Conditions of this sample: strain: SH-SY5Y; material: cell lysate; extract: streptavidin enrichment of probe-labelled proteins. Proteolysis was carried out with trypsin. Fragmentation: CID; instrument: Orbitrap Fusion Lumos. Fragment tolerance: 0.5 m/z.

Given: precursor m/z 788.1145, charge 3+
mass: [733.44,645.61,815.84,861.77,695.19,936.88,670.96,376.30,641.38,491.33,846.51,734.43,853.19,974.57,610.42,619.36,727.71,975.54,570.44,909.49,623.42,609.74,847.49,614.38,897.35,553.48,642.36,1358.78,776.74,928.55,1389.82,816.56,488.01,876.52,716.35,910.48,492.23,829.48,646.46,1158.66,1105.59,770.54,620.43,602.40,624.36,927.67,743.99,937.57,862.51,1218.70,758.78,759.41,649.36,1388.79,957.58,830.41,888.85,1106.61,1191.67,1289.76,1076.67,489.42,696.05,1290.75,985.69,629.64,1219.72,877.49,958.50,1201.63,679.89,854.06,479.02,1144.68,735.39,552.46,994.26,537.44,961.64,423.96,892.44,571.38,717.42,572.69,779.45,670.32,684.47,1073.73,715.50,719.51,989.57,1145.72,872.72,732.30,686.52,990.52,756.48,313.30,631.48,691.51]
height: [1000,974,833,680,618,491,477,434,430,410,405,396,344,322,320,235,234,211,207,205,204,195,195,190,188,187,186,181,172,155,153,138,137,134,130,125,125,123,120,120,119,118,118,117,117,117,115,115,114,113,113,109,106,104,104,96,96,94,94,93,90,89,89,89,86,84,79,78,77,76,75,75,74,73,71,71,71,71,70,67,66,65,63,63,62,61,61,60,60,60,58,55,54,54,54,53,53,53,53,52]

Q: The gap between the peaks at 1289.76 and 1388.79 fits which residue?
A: Delta = 99.03; match: valine (V) (residue mass 99.07).

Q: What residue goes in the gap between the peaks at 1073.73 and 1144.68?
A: Between the peaks lies a gap of 70.95, matching alanine (A), for which the residue mass is 71.04.

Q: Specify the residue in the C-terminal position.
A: Lysine (K).

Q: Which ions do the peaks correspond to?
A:
376.30,y1 +K(tmt)
491.33,y2 +D
619.36,y3 +Q
733.44,y4 +N
846.51,y5 +I
423.96,y5++
974.57,y6 +Q
488.01,y6++
1073.73,y7 +V
537.44,y7++
1144.68,y8 +A
629.64,y9++ +L
727.71,y11++ +PV
861.77,y14++ +PGN
897.35,y15++ +A
570.44,b6
641.38,b7 +A
909.49,b10 +PGN
1105.59,b12 +PV
553.48,b12++
1218.70,b13 +L
1289.76,b14 +A
645.61,b14++
1388.79,b15 +V
695.19,b15++
759.41,b16++ +Q
815.84,b17++ +I
872.72,b18++ +N
936.88,b19++ +Q
994.26,b20++ +D
602.40,y3-NH3
715.50,y4-H2O
829.48,y5-NH3
957.58,y6-NH3
623.42,b7-H2O
892.44,b10-NH3
989.57,b11-NH3
1201.63,b13-NH3
927.67,b19-H2O++
492.23,y2 isotope
571.38,b6 isotope
620.43,y3 isotope
642.36,b7 isotope
734.43,y4 isotope
847.49,y5 isotope
910.48,b10 isotope
958.50,y6-NH3 isotope
975.54,y6 isotope
1106.61,b12 isotope
1145.72,y8 isotope
1219.72,b13 isotope
1290.75,b14 isotope

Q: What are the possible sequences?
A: LGGLTQAPGNPVLAVQINQDK(tmt), 99%